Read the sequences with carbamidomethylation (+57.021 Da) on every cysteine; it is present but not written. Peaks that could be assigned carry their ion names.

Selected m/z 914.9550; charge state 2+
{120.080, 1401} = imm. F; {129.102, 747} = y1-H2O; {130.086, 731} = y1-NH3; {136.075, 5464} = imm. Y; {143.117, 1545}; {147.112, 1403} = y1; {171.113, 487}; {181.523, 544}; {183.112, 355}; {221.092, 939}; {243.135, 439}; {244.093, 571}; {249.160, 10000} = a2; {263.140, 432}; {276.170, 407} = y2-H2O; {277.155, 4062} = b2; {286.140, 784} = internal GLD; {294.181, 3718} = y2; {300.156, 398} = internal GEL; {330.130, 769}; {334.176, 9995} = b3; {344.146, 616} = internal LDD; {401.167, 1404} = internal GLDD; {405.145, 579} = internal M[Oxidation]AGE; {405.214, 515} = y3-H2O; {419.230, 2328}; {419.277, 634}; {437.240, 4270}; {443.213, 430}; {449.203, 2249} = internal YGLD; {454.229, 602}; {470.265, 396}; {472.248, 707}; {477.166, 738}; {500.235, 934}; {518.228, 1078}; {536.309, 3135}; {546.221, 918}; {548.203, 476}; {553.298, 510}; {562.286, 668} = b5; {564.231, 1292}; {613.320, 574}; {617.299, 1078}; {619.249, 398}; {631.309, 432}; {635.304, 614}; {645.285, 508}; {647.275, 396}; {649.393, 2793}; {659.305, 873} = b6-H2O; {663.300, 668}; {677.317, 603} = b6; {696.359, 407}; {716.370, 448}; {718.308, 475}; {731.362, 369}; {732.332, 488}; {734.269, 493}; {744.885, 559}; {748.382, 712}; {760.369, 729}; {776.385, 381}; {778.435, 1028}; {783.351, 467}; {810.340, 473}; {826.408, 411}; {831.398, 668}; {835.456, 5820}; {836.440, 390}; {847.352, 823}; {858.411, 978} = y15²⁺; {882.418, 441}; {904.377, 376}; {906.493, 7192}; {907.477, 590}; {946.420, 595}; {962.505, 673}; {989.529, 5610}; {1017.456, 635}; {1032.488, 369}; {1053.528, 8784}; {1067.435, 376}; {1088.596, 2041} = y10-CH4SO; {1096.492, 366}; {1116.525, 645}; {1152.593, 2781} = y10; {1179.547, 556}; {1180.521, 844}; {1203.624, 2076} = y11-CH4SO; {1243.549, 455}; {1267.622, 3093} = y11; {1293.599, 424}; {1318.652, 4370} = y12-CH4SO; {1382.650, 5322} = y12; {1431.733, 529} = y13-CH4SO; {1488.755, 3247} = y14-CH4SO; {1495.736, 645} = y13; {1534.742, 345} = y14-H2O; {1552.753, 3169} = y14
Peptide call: IYGLDDIM[Oxidation]AGELVEFK
Certainty: favoured
Also possible: IYGLDDIM[Oxidation]AGEVLEFK, outside chance

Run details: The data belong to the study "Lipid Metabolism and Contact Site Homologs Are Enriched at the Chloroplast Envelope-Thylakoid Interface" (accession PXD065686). Source species: Lathyrus oleraceus. The peptides come from proteins digested with trypsin. MS instrument: Orbitrap Eclipse.